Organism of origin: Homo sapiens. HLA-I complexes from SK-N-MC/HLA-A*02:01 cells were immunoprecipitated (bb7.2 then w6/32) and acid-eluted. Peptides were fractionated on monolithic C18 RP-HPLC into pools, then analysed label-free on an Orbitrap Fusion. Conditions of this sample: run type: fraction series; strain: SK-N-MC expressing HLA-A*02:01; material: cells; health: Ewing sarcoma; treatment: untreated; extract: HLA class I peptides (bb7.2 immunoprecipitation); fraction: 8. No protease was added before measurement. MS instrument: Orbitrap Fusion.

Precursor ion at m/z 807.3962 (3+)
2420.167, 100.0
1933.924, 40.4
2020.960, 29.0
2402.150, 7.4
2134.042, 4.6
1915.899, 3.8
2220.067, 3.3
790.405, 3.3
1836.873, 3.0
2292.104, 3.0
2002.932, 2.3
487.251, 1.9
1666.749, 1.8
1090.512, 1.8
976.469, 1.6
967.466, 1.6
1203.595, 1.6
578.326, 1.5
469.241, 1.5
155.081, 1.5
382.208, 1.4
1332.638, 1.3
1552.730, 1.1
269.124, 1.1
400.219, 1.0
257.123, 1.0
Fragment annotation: {"578.326": "y5", "790.405": "y7", "976.469": "y9", "1090.512": "y10", "1203.595": "y11", "1332.638": "y12", "1552.730": "y14", "1836.873": "y17", "1933.924": "y18", "967.466": "y18^2+", "2020.960": "y19", "2134.042": "y20", "2292.104": "y22", "400.219": "b5", "487.251": "b6", "1915.899": "y18-H2O", "2002.932": "y19-H2O", "269.124": "b4-H2O", "382.208": "b5-H2O", "469.241": "b6-H2O", "2420.167": "parent", "155.081": "internal PG"}
Call: GAASLSPGLNGYELNGEPDRKTSS
Match confidence: 99%
Lower-ranked matches: none in contention
Molecular formula: C101H162N30O39
Precursor mass error: +2.2 ppm
Matched intensity: 94%
Cleavages seen: 12 of 23
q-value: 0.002
Residues whose order the peaks leave open: G1-A2, A3-S4, G8-N10, G11-Y12, G16-E17, P18-D19, R20-S24